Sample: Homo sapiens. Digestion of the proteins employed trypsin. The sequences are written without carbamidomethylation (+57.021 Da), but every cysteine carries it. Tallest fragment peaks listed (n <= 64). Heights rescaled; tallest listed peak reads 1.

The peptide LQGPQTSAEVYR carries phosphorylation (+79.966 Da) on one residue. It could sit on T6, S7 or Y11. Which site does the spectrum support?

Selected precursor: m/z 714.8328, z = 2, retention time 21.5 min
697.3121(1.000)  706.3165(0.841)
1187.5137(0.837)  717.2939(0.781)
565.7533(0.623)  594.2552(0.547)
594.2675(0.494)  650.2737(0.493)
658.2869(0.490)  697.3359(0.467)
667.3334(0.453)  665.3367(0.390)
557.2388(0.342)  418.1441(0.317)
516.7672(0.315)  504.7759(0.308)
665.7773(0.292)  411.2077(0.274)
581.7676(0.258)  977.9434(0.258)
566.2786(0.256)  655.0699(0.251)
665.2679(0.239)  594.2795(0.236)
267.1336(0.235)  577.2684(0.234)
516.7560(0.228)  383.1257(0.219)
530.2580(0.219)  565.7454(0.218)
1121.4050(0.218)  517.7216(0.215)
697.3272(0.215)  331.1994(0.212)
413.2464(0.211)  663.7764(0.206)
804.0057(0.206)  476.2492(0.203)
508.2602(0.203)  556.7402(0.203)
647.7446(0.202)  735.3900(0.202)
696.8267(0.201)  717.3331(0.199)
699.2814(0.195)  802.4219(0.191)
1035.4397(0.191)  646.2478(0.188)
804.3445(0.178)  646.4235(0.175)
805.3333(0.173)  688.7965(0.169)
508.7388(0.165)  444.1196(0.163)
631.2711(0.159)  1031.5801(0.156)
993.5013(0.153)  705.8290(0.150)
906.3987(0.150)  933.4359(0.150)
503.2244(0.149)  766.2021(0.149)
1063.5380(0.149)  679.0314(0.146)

So it is Y11: LQGPQTSAEVY[Phospho]R. Putting the modification on Y11 matches y2 at 418.1441, y4 at 646.2478 and y5 at 717.2939; putting it on S7 does not. Y11 fits y2 at 418.1441, y4 at 646.2478 and y5 at 717.2939; the alternative, T6, fails to.

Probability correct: 0.98
Fragment assignments: 418.1441 -> y2, 556.7402 -> y9-H2O^2, 557.2388 -> y9-NH3^2, 565.7454 -> y9^2, 594.2552 -> y10^2, 646.2478 -> y4, 658.2869 -> y11^2, 699.2814 -> y5-H2O, 705.8290 -> p-H2O^2, 706.3165 -> p-NH3^2, 717.2939 -> y5, 804.3445 -> y6, 993.5013 -> b10-H2O, 1187.5137 -> y10